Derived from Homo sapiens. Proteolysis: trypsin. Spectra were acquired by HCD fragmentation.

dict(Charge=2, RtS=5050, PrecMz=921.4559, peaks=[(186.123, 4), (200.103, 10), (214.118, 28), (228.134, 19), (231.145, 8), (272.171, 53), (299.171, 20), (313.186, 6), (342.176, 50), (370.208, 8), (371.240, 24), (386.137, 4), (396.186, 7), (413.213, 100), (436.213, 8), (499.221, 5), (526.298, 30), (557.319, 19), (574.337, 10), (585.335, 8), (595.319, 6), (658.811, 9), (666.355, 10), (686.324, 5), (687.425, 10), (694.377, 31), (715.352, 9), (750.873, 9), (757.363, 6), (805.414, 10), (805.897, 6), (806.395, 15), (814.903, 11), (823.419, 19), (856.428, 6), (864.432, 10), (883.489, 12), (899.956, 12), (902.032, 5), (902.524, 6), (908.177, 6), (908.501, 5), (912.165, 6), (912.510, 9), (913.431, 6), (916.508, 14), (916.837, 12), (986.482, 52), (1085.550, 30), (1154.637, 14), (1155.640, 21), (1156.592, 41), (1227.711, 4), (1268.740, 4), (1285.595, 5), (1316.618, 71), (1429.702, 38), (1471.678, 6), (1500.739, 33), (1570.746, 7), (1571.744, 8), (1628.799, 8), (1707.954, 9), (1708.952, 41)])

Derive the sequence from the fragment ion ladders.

The precursor at m/z 921.4559 with charge 2+ has a neutral mass of 1840.897 Da.

With water plus a proton (19.018) as the starting point, the y ladder from the C-terminus reads:
y2 272.171: +253.153 = a gap that could be P + R
y3 371.240: +99.069 = V
y4 557.319: +186.079 = W
y5 694.377: +137.058 = H
y6 823.419: +129.042 = E
y7 986.482: +163.063 = Y
y8 1085.550: +99.068 = V
y9 1156.592: +71.042 = A
y10 1316.618: +160.026 = C(+57.02)
y11 1429.702: +113.084 = L/I
y12 1500.739: +71.037 = A
y13 1628.799: +128.060 = Q
From the end of the y ladder to the whole peptide (MH+): 213.11 = a gap that could be G + R, or N + V

The b ladder begins at 1.007 (a proton) and is read from the N-terminus:
b2 214.118: +213.111 = a gap that could be G + R, or N + V
b3 342.176: +128.058 = Q
b4 413.213: +71.037 = A
b5 526.298: +113.085 = L/I
b6 686.324: +160.026 = C(+57.02)
b7 757.363: +71.039 = A
b8 856.428: +99.065 = V
b 1285.595: +429.167 = residues left unassigned
b 1471.678: +186.083 = W
b 1570.746: +99.068 = V
Gap from the last b ion to MH+ - H2O: 253.15 = a gap that could be P + R

Sequence with mass gaps: <213.111>QALC[+57.0215]AVYEHWV<253.153>. Read L as L or I.

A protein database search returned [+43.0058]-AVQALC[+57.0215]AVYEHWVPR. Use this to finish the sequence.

213.111 Da is [+43.0058]-AV, whose residues add up to 213.111.
253.153 Da is PR, whose residues add up to 253.154.
Total: 1840.904 Da calculated, 1840.897 Da from the precursor.

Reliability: 99%
Matched peaks: 186.123 [a2] | 200.103 [int. QA] | 214.118 [b2] | 228.134 [int. VQ] | 272.171 [y2] | 299.171 [int. VQA] | 313.186 [int. QAL] | 342.176 [b3] | 371.240 [y3] | 396.186 [b4-NH3] | 413.213 [b4] | 526.298 [b5] | 557.319 [y4] | 658.811 [y10²⁺] | 686.324 [b6] | 694.377 [y5] | 715.352 [y11²⁺] | 750.873 [y12²⁺] | 757.363 [b7] | 805.414 [y6-H2O] | 805.897 [y13-H2O²⁺] | 806.395 [y6-NH3] | 814.903 [y13²⁺] | 823.419 [y6] | 856.428 [b8] | 864.432 [y14²⁺] | 986.482 [y7] | 1085.550 [y8] | 1156.592 [y9] | 1285.595 [b11] | 1316.618 [y10] | 1429.702 [y11] | 1471.678 [b12] | 1500.739 [y12] | 1570.746 [b13] | 1571.744 [b13+i] | 1628.799 [y13]